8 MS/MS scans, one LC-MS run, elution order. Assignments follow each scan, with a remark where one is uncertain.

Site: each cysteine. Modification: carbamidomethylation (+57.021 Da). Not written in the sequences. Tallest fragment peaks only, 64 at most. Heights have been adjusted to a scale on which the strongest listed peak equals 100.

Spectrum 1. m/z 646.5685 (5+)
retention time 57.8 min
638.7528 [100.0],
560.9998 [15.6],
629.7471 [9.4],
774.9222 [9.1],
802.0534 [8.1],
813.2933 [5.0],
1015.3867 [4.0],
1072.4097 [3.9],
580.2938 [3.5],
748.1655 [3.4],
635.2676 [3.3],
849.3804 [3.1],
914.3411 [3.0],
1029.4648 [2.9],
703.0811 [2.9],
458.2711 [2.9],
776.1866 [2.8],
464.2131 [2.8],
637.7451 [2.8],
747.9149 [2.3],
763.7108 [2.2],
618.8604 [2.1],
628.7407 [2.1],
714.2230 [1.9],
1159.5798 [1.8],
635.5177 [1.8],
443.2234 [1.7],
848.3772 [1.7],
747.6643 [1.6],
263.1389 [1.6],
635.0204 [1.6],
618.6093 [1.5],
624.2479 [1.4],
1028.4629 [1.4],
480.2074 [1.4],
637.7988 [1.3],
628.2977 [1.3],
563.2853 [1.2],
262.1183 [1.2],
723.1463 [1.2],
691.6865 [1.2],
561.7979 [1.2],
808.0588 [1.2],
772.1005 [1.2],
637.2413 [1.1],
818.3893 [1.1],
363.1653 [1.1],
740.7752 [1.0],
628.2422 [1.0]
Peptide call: KLVSGGTDNHIVLVDLRPKGVDGSRVERVL
Confidence: 0.60
Could also be: something else, probability 0.40
Assigned peaks: 561.00 (y15 3+), 774.92 (b15 2+), 703.08 (y19 3+), 458.27 (y8 2+), 561.80 (b11 2+), 772.10 (b22 3+), 740.78 (y20 3+)

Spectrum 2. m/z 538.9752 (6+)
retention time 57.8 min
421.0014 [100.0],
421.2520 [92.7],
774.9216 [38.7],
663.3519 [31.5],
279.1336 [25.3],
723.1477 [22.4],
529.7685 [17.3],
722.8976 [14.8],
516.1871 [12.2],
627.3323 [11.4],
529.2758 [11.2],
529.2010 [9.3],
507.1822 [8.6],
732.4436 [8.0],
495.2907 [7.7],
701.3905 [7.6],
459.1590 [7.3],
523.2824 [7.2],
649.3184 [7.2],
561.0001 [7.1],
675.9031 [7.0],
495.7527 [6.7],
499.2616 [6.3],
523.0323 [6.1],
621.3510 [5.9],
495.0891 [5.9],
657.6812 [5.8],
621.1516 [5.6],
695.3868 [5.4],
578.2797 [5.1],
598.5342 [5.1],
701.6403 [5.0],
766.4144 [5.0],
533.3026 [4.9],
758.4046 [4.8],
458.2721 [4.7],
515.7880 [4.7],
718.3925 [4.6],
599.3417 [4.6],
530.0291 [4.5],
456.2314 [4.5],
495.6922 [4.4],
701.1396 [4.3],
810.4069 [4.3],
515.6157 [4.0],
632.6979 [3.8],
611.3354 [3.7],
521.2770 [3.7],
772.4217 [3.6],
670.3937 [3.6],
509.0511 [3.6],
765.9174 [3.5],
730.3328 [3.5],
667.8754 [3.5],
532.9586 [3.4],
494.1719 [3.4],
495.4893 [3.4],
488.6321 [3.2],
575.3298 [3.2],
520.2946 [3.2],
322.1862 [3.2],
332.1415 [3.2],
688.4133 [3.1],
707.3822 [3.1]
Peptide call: KLVSGGTDNHIVLVDLRPKGVDGSRVERVL
Confidence: 0.90
Could also be: none close
PTMs: none
Molecular formula: C140H242N44O43
Calculated monoisotopic mass: 3227.8102 Da
Assigned peaks: 421.25 (y7-NH3 2+), 774.92 (b15 2+), 561.00 (y15 3+), 766.41 (b15-NH3 2+), 758.40 (b8), 458.27 (y8 2+), 515.79 (y9 2+), 599.34 (y16 3+), 611.34 (b12 2+), 765.92 (b15-H2O 2+), 667.88 (b13 2+)

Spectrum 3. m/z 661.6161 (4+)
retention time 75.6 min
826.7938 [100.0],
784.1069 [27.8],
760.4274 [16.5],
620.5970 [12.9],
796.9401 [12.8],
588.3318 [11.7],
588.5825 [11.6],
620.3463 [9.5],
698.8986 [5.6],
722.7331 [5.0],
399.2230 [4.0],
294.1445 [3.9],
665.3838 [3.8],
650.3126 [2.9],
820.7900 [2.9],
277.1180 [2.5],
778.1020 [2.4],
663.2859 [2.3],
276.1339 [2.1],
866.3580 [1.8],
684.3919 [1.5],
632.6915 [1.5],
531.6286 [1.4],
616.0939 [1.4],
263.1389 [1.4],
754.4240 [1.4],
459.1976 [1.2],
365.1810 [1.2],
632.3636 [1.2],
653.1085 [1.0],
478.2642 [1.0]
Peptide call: ASANRALGDIVKVTPSSKVVGDLAQF
Confidence: 0.90
Could also be: none close
PTMs: none
Molecular formula: C116H195N33O37
Calculated monoisotopic mass: 2642.4392 Da
Assigned peaks: 826.79 (b25 3+), 784.11 (b24 3+), 760.43 (b23 3+), 698.90 (b14 2+), 722.73 (b22 3+), 399.22 (int. LGDI), 294.14 (y2), 665.38 (b20 3+), 650.31 (y6), 277.12 (y2-NH3), 276.13 (y2-H2O), 365.18 (y3), 632.36 (b19 3+), 478.26 (y4)

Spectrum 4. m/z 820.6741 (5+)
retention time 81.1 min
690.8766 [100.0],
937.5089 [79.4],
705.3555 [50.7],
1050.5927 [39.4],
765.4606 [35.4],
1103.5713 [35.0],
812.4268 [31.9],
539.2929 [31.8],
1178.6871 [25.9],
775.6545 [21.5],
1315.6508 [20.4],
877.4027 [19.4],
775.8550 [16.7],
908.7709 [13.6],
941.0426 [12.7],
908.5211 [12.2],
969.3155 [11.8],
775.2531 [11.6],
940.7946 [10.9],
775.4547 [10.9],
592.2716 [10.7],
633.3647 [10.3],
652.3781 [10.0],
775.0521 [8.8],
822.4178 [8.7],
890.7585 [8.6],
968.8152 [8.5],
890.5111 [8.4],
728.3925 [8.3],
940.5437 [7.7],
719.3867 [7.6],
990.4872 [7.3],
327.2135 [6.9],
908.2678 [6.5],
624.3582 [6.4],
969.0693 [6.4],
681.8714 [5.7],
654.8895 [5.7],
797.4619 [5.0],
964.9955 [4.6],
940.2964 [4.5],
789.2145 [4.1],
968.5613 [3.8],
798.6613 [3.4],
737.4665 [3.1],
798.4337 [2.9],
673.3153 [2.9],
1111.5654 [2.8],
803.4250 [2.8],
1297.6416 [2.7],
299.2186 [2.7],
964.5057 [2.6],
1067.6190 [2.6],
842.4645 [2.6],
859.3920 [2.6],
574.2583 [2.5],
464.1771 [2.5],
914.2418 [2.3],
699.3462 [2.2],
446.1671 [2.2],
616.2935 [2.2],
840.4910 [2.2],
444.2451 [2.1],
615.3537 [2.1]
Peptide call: VEIKAPGIIARQSVREPLYTGVKAVDALVPIGRGQREL
Confidence: 0.60
Could also be: something else, probability 0.40
Assigned peaks: 775.65 (y36 5+ iso3), 775.25 (y36 5+ iso1), 775.45 (y36 5+ iso2), 775.05 (y36 5+), 654.89 (y12 2+), 797.46 (y15 2+), 798.43 (y7-NH3)

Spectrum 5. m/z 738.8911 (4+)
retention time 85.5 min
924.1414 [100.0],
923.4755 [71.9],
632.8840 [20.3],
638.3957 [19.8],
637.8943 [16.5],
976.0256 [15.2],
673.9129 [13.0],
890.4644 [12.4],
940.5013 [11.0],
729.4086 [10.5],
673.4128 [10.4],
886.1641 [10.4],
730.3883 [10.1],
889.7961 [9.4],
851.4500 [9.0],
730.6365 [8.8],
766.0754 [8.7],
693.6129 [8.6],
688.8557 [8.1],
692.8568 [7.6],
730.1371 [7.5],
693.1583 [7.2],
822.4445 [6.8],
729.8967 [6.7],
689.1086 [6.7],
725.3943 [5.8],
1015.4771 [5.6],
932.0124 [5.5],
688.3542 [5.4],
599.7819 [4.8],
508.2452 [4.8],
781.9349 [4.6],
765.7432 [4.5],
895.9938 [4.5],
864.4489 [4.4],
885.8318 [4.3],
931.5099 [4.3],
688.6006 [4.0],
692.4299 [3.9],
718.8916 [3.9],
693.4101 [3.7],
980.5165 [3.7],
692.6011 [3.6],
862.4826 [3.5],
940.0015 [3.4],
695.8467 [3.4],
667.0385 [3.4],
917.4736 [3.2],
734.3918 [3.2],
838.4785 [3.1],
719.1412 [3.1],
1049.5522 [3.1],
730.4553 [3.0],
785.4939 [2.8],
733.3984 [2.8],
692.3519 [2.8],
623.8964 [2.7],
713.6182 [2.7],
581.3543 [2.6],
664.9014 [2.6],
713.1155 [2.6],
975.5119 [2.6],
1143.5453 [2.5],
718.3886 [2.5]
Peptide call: AITDSGIGM[Oxidation]TKADLINNLGTIARSGTKAF
Confidence: 0.90
Could also be: none close
PTMs: oxidation on M9
Molecular formula: C126H214N36O43S
Calculated monoisotopic mass: 2951.5386 Da
Assigned peaks: 923.48 (y27 3+), 889.80 (y26 3+), 851.45 (y25 3+), 766.08 (y22 3+ iso1), 692.86 (y27 4+), 822.44 (y24 3+), 725.39 (y14 2+), 932.01 (y18 2+ iso1), 781.93 (y15 2+), 765.74 (y22 3+), 895.99 (y17 2+), 931.51 (y18 2+), 695.85 (b14 2+), 734.39 (p-H2O 4+), 838.48 (y16 2+), 1049.55 (b21-H2O 2+)

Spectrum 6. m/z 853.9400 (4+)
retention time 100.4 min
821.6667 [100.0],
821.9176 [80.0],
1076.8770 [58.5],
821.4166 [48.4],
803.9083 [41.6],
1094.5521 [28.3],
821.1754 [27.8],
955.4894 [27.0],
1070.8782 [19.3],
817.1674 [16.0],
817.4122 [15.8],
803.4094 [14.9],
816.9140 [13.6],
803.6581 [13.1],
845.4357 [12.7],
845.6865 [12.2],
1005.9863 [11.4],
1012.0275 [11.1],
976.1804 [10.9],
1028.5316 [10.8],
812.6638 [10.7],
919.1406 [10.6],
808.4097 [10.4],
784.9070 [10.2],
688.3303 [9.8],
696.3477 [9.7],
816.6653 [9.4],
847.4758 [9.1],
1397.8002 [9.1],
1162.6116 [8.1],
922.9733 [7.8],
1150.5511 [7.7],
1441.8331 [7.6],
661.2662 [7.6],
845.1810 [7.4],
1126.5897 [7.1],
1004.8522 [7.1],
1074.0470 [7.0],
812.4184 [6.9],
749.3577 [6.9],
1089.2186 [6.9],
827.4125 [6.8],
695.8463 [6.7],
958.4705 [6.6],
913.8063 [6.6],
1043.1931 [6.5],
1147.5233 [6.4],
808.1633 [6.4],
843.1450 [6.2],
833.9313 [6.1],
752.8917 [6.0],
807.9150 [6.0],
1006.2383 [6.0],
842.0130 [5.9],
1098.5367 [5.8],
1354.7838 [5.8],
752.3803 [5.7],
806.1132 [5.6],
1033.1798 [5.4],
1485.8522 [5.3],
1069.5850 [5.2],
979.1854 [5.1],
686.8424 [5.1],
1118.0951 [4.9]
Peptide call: AITDSGIGM[Oxidation]TKADLINNLGTIARSGTKAFM[Oxidation]EAL
Confidence: 0.90
Could also be: none close
PTMs: oxidation on M9 and oxidation on M30
Molecular formula: C145H246N40O50S2
Calculated monoisotopic mass: 3411.7378 Da
Assigned peaks: 1076.88 (y31 3+), 1094.55 (b32 3+), 955.49 (y18 2+), 1070.88 (b31 3+), 1012.03 (y19 2+), 919.14 (y26 3+), 808.41 (y31 4+ iso2), 784.91 (y15 2+), 696.35 (b14 2+ iso1), 1162.61 (y11-CH4SO), 922.97 (b18 2+), 1004.85 (y29 3+), 695.85 (b14 2+), 1043.19 (y30 3+), 808.16 (y31 4+ iso1), 807.92 (y31 4+), 686.84 (b14-H2O 2+)

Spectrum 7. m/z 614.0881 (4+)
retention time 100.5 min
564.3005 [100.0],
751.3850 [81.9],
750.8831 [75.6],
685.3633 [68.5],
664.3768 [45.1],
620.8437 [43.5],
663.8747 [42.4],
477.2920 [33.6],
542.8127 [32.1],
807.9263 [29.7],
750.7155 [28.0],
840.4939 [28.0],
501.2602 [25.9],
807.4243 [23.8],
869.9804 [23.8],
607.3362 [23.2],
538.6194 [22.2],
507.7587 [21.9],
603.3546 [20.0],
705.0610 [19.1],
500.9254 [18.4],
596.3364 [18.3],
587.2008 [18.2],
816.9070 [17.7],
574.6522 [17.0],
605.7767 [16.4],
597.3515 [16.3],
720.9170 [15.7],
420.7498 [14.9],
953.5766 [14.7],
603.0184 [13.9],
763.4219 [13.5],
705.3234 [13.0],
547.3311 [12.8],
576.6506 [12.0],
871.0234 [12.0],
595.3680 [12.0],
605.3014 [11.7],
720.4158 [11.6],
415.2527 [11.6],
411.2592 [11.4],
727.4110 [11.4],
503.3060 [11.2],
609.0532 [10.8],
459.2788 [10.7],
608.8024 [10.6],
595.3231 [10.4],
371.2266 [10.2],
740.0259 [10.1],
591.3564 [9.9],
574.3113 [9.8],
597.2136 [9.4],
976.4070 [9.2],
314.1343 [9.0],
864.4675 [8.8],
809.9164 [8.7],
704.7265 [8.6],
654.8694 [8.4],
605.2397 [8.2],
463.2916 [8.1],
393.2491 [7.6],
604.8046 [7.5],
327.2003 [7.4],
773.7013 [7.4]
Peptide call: GGAGVGKTVLIMELINNVAKAHGGF
Confidence: 0.90
Could also be: none close
PTMs: none
Molecular formula: C109H181N31O31S
Calculated monoisotopic mass: 2452.3260 Da
Assigned peaks: 564.30 (y11 2+), 751.39 (y14 2+ iso1), 750.88 (y14 2+), 685.36 (y13 2+), 664.38 (b14 2+ iso1), 620.84 (y12 2+), 663.87 (b14 2+), 477.29 (b11 2+), 542.81 (b12 2+), 807.93 (y15 2+ iso1), 840.49 (b10), 501.26 (y14 3+ iso1), 807.42 (y15 2+), 607.34 (b13 2+), 538.62 (y15 3+), 507.76 (y10 2+), 705.06 (y20 3+ iso1), 500.93 (y14 3+), 720.92 (b15 2+ iso1), 420.75 (b10 2+), 953.58 (b11), 763.42 (b24 3+), 720.42 (b15 2+), 727.41 (b9), 704.73 (y20 3+), 654.87 (b14-H2O 2+)

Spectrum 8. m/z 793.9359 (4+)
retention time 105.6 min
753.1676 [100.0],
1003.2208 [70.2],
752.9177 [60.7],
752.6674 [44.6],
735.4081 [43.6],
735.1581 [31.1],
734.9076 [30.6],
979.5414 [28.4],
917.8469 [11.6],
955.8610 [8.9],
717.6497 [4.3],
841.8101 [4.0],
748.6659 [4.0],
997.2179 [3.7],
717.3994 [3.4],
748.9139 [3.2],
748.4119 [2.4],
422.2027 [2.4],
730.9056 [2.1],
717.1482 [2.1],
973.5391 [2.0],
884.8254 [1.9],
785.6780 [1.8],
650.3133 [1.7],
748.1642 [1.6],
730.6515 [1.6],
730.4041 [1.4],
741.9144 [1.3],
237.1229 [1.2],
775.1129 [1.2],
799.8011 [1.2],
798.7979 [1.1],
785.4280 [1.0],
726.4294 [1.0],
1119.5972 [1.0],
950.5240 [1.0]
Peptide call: RVPTPTVSVVDLVVQVEKKTFAEEVNAAF
Confidence: 0.90
Could also be: none close
PTMs: none
Molecular formula: C144H234N36O44
Calculated monoisotopic mass: 3171.7180 Da
Assigned peaks: 1003.22 (b28 3+), 979.54 (b27 3+), 917.85 (b25 3+), 955.86 (b26 3+), 841.81 (b23 3+), 422.20 (y4), 884.83 (b24 3+), 650.31 (y6), 237.12 (y2), 775.11 (b21 3+), 798.80 (b22 3+)

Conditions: This sample is of Chlamydomonas reinhardtii origin. The sample: run type: fraction series; strain: UTEX 90; material: whole-cell native extract; treatment: DSSO crosslinking (0.5 mM, 1 hour); extract: size exclusion chromatography fraction of native extract; fraction: SEC fraction 19. Enzyme: chymotrypsin. Precursors were fragmented using CID; instrument: Orbitrap Fusion Lumos.